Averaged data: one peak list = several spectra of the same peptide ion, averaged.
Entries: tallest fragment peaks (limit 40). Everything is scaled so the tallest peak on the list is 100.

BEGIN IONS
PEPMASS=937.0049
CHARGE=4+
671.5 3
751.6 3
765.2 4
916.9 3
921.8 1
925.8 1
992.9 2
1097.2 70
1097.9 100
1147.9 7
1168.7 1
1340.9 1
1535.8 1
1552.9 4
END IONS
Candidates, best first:
  (itraq8)-YAVIC(cam)QEN(deam)GLVPIVEPEILVDGSHDIQK(itraq8) - tentative
Matched peaks: 751.6 [b4+]; 1097.2 [y17++]; 1168.7 [b7+]; 1340.9 [b9+]; 1552.9 [b11+]

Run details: Source species: Arabidopsis thaliana. Fragmentation | CID. Low-resolution MS/MS; allow 0.5 m/z on fragment masses.